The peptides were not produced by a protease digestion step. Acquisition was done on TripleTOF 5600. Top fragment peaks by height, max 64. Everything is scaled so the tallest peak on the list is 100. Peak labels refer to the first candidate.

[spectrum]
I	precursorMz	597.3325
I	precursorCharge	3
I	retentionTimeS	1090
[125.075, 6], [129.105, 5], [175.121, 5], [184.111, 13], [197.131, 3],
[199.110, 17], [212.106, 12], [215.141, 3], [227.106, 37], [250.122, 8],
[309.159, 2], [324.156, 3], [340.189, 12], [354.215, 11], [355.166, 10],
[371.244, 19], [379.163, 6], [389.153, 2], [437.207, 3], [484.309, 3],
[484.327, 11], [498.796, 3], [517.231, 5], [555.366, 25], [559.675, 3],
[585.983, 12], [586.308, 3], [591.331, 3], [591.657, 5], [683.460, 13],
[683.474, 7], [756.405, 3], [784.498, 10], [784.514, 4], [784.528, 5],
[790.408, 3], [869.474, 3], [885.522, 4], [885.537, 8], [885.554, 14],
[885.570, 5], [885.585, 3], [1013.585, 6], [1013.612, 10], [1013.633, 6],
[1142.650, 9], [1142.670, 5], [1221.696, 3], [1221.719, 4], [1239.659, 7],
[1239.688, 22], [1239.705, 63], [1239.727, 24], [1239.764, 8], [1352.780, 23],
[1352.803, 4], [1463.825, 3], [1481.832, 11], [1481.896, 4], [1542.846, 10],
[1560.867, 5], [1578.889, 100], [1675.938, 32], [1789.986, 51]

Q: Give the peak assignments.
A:
  175.121 y1
  184.111 a2
  197.131 internal PV
  199.110 internal PE-28
  212.106 b2
  227.106 internal PE
  309.159 b3
  324.156 internal PPE
  340.189 internal PEL
  354.215 y3-17
  355.166 internal PEQ
  371.244 y3
  484.327 y4
  498.796 y9-17^2
  555.366 y5
  591.331 precursor-18^3
  591.657 precursor-17^3
  683.460 y6
  784.498 y7
  885.554 y8
  1013.612 y9
  1142.650 y10
  1221.696 y11-18
  1239.705 y11
  1352.780 y12
  1463.825 y13-18
  1481.832 y13
  1560.867 y14-18
  1578.889 y14
  1675.938 y15
  1789.986 precursor

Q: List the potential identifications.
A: NPPELPEQTTKALPVR [confident, 99%]

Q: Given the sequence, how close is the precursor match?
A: Against the calculated m/z of 597.3317, the error is +1.3 ppm.

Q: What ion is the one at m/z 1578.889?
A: m/z 1578.889 is labelled y14, which refers to the last 14 residues (PELPEQTTKALPVR), charge 1+.

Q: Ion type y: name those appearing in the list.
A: y1, y3, y4, y5, y6, y7, y8, y9, y10, y11, y12, y13, y14 and y15.

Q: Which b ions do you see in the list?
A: b2 and b3.